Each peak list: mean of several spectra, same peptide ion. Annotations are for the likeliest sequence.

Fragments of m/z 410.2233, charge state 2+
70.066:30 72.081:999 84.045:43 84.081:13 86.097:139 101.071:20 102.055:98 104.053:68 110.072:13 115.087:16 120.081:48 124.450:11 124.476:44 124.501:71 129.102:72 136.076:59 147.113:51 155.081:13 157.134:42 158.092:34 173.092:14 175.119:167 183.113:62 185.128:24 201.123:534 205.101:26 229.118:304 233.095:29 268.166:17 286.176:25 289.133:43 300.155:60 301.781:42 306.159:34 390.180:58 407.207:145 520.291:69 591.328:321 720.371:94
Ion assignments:
72.081 imm V
201.123 a2
591.328 y5
229.118 b2
175.119 y1
407.207 y3
86.097 imm L/I
102.055 imm E
720.371 y6
520.291 y4
104.053 imm M
300.155 b3
390.180 y3-NH3
84.045 imm E-H2O
289.133 y2-NH3
157.134 AI-CO internal
158.092 y1-NH3
306.159 y2
233.095 TM internal
205.101 TM-CO internal
286.176 AIT internal
185.128 AI internal
268.166 AIT-H2O internal
Matches:
  VEAITMR (prob. 99%)
Modifications: none; Molecular formula: C34H62N10O11S; Monoisotopic mass: 818.4320 Da; Share of listed intensity explained: 85%; Cleavages seen: 6 of 6; Source protein: Multidrug efflux pump subunit AcrB (acrB, P31224); Protein's organism: Escherichia coli

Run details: The sample analysed here came from Escherichia coli. Note that fragmentation was by HCD.